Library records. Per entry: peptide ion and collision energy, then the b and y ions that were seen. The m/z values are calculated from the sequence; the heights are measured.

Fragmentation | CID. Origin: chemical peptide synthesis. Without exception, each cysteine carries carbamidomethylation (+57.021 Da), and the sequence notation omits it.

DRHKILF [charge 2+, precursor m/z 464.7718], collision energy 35
166.086, Intensität 10 <y1>
260.678, Intensität 1 <y4++>
272.135, Intensität 7 <b2>
279.170, Intensität 41 <y2>
392.254, Intensität 5 <y3>
407.258, Intensität 100 <y6++>
409.194, Intensität 10 <b3>
520.349, Intensität 8 <y4>
537.289, Intensität 36 <b4>
650.373, Intensität 66 <b5>
657.408, Intensität 7 <y5>
763.457, Intensität 7 <b6>
813.509, Intensität 1 <y6>

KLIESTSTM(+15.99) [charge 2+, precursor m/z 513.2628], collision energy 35
166.053, Intensität 44 <y1>
242.186, Intensität 9 <b2>
267.101, Intensität 48 <y2>
286.176, Intensität 2 <b5++>
354.133, Intensität 38 <y3>
355.270, Intensität 79 <b3>
380.216, Intensität 1 <b7++>
455.181, Intensität 42 <y4>
484.313, Intensität 100 <b4>
542.213, Intensität 81 <y5>
571.345, Intensität 47 <b5>
671.255, Intensität 80 <y6>
672.393, Intensität 86 <b6>
759.425, Intensität 45 <b7>
784.339, Intensität 19 <y7>
860.472, Intensität 98 <b8>
897.423, Intensität 1 <y8>

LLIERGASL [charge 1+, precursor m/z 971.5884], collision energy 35
340.259, Intensität 1 <b3>
347.193, Intensität 1 <y4>
469.302, Intensität 2 <b4>
503.294, Intensität 22 <y5>
625.403, Intensität 25 <b5>
632.336, Intensität 4 <y6>
682.425, Intensität 4 <b6>
745.420, Intensität 3 <y7>
753.462, Intensität 6 <b7>
840.494, Intensität 13 <b8>
858.504, Intensität 100 <y8>

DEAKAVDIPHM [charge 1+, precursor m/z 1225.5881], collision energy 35
384.170, Intensität 8 <y3>
444.209, Intensität 2 <b4>
497.254, Intensität 11 <y4>
515.246, Intensität 5 <b5>
612.281, Intensität 12 <y5>
614.314, Intensität 24 <b6>
711.349, Intensität 16 <y6>
729.341, Intensität 18 <b7>
782.387, Intensität 8 <y7>
842.425, Intensität 100 <b8>
910.482, Intensität 3 <y8>
939.478, Intensität 3 <b9>
981.519, Intensität 16 <y9>
1076.537, Intensität 30 <b10>
1110.561, Intensität 17 <y10>

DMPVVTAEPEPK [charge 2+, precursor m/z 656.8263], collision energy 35
244.166, Intensität 2 <y2>
247.075, Intensität 2 <b2>
344.127, Intensität 1 <b3>
373.208, Intensität 1 <y3>
443.196, Intensität 3 <b4>
470.261, Intensität 8 <y4>
533.793, Intensität 100 <y10++>
542.264, Intensität 10 <b5>
599.304, Intensität 10 <y5>
599.313, Intensität 10 <y11++>
643.312, Intensität 5 <b6>
670.341, Intensität 7 <y6>
714.349, Intensität 4 <b7>
771.388, Intensität 16 <y7>
843.392, Intensität 7 <b8>
870.457, Intensität 8 <y8>
940.444, Intensität 1 <b9>
969.525, Intensität 2 <y9>
1066.578, Intensität 9 <y10>
1069.487, Intensität 3 <b10>
1166.540, Intensität 1 <b11>

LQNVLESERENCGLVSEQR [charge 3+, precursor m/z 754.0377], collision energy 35
242.150, Intensität 4 <b2>
260.130, Intensität 1 <y4++>
303.178, Intensität 2 <y2>
356.193, Intensität 3 <b3>
366.206, Intensität 1 <y6++>
432.220, Intensität 1 <y3>
455.261, Intensität 6 <b4>
474.732, Intensität 1 <y8++>
519.252, Intensität 11 <y4>
531.753, Intensität 1 <y9++>
535.285, Intensität 1 <b9++>
568.345, Intensität 3 <b5>
596.275, Intensität 1 <y10++>
599.807, Intensität 1 <b10++>
618.321, Intensität 13 <y5>
656.828, Intensität 1 <b11++>
674.325, Intensität 4 <y11++>
697.388, Intensität 2 <b6>
731.405, Intensität 2 <y6>
736.844, Intensität 6 <b12++>
738.847, Intensität 2 <y12++>
765.354, Intensität 2 <b13++>
782.363, Intensität 11 <y13++>
784.420, Intensität 1 <b7>
788.426, Intensität 7 <y7>
821.896, Intensität 7 <b14++>
846.884, Intensität 14 <y14++>
871.431, Intensität 11 <b15++>
903.426, Intensität 39 <y15++>
913.463, Intensität 1 <b8>
914.947, Intensität 1 <b16++>
948.457, Intensität 2 <y8>
952.960, Intensität 8 <y16++>
979.468, Intensität 2 <b17++>
1009.982, Intensität 100 <y17++>
1043.497, Intensität 2 <b18++>
1062.500, Intensität 1 <y9>
1069.564, Intensität 1 <b9>
1074.011, Intensität 2 <y18++>
1191.542, Intensität 1 <y10>
1198.606, Intensität 1 <b10>
1312.649, Intensität 1 <b11>
1347.643, Intensität 1 <y11>
1472.680, Intensität 1 <b12>
1529.701, Intensität 1 <b13>
1642.785, Intensität 1 <b14>

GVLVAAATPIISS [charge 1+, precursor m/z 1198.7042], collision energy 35
369.250, Intensität 1 <b4>
419.250, Intensität 1 <y4>
440.287, Intensität 3 <b5>
511.324, Intensität 6 <b6>
516.303, Intensität 19 <y5>
582.361, Intensität 13 <b7>
617.350, Intensität 20 <y6>
683.409, Intensität 89 <b8>
688.388, Intensität 6 <y7>
759.425, Intensität 6 <y8>
780.461, Intensität 3 <b9>
830.462, Intensität 8 <y9>
893.545, Intensität 33 <b10>
929.530, Intensität 3 <y10>
1006.630, Intensität 100 <b11>
1042.614, Intensität 3 <y11>
1093.662, Intensität 75 <b12>

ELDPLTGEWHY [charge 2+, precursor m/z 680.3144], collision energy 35
243.134, Intensität 4 <b2>
319.140, Intensität 9 <y2>
346.145, Intensität 1 <y5++>
358.161, Intensität 9 <b3>
396.669, Intensität 1 <y6++>
453.211, Intensität 1 <y7++>
455.214, Intensität 1 <b4>
501.738, Intensität 96 <y8++>
505.219, Intensität 30 <y3>
559.251, Intensität 38 <y9++>
568.298, Intensität 8 <b5>
589.777, Intensität 8 <b10++>
615.793, Intensität 2 <y10++>
634.262, Intensität 16 <y4>
669.345, Intensität 11 <b6>
691.283, Intensität 100 <y5>
726.367, Intensität 2 <b7>
792.331, Intensität 89 <y6>
855.409, Intensität 7 <b8>
905.415, Intensität 7 <y7>
1002.468, Intensität 83 <y8>
1041.489, Intensität 3 <b9>
1117.495, Intensität 28 <y9>
1178.548, Intensität 2 <b10>
1230.579, Intensität 1 <y10>

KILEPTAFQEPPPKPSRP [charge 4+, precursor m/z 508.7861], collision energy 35
178.139, Intensität 1 <b3++>
180.106, Intensität 1 <y3++>
195.455, Intensität 1 <y5+++>
228.632, Intensität 2 <y4++>
242.186, Intensität 2 <b2>
260.157, Intensität 1 <y7+++>
272.172, Intensität 1 <y2>
291.186, Intensität 2 <b5++>
292.508, Intensität 3 <y8+++>
292.679, Intensität 3 <y5++>
341.710, Intensität 9 <b6++>
355.270, Intensität 9 <b3>
359.204, Intensität 5 <y3>
377.229, Intensität 11 <b7++>
378.208, Intensität 11 <y10+++>
389.732, Intensität 10 <y7++>
427.231, Intensität 76 <y11+++>
438.259, Intensität 100 <y8++>
450.763, Intensität 57 <b8++>
450.910, Intensität 57 <y12+++>
456.257, Intensität 7 <y4>
484.313, Intensität 22 <b4>
484.593, Intensität 22 <y13+++>
502.780, Intensität 40 <y9++>
516.944, Intensität 7 <y14+++>
558.647, Intensität 23 <b15+++>
559.958, Intensität 5 <y15+++>
566.809, Intensität 55 <y10++>
579.314, Intensität 9 <b10++>
581.366, Intensität 3 <b5>
584.352, Intensität 5 <y5>
587.658, Intensität 3 <b16+++>
597.653, Intensität 4 <y16+++>
627.840, Intensität 4 <b11++>
635.347, Intensität 5 <y17+++>
639.691, Intensität 5 <b17+++>
640.343, Intensität 99 <y11++>
675.862, Intensität 25 <y12++>
676.366, Intensität 25 <b12++>
681.404, Intensität 4 <y6>
682.413, Intensität 15 <b6>
724.893, Intensität 7 <b13++>
726.386, Intensität 2 <y13++>
753.451, Intensität 23 <b7>
778.457, Intensität 1 <y7>
837.467, Intensität 1 <b15++>
839.433, Intensität 1 <y15++>
875.510, Intensität 1 <y8>
880.983, Intensität 1 <b16++>
895.975, Intensität 1 <y16++>
900.519, Intensität 2 <b8>
952.517, Intensität 1 <y17++>
1004.552, Intensität 1 <y9>
1028.578, Intensität 1 <b9>
1157.620, Intensität 1 <b10>

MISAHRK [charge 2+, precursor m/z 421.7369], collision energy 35
147.113, Intensität 42 <y1>
245.132, Intensität 18 <b2>
256.159, Intensität 11 <y4++>
299.675, Intensität 29 <y5++>
303.214, Intensität 28 <y2>
332.164, Intensität 23 <b3>
356.217, Intensität 22 <y6++>
403.201, Intensität 94 <b4>
440.273, Intensität 100 <y3>
511.310, Intensität 27 <y4>
540.260, Intensität 4 <b5>
598.342, Intensität 44 <y5>
696.361, Intensität 72 <b6>
711.426, Intensität 7 <y6>

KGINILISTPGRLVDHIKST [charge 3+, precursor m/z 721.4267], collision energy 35
207.098, Intensität 1 <y2>
207.129, Intensität 1 <b4++>
293.171, Intensität 1 <y5++>
299.208, Intensität 2 <b3>
320.213, Intensität 1 <b6++>
335.193, Intensität 9 <y3>
400.219, Intensität 1 <y7++>
413.251, Intensität 2 <b4>
420.271, Intensität 1 <b8++>
448.277, Intensität 4 <y4>
519.321, Intensität 3 <b10++>
526.335, Intensität 9 <b5>
563.322, Intensität 4 <y10++>
585.336, Intensität 25 <y5>
611.849, Intensität 5 <y11++>
625.883, Intensität 6 <b12++>
639.419, Intensität 14 <b6>
662.373, Intensität 35 <y12++>
682.425, Intensität 56 <b13++>
700.362, Intensität 18 <y6>
705.889, Intensität 12 <y13++>
731.959, Intensität 6 <b14++>
752.503, Intensität 6 <b7>
762.431, Intensität 8 <y14++>
789.472, Intensität 76 <b15++>
799.431, Intensität 3 <y7>
818.973, Intensität 16 <y15++>
839.535, Intensität 7 <b8>
858.002, Intensität 62 <b16++>
875.515, Intensität 5 <y16++>
912.515, Intensität 3 <y8>
914.544, Intensität 100 <b17++>
932.536, Intensität 10 <y17++>
940.583, Intensität 8 <b9>
978.591, Intensität 3 <b18++>
1017.589, Intensität 30 <y19++>
1037.635, Intensität 1 <b10>
1068.616, Intensität 1 <y9>
1094.657, Intensität 2 <b11>
1125.637, Intensität 1 <y10>
1222.690, Intensität 2 <y11>
1250.758, Intensität 1 <b12>
1323.738, Intensität 1 <y12>
1363.842, Intensität 1 <b13>
1410.770, Intensität 1 <y13>
1462.910, Intensität 1 <b14>
1523.854, Intensität 1 <y14>
1577.937, Intensität 1 <b15>
1636.938, Intensität 1 <y15>
1714.996, Intensität 1 <b16>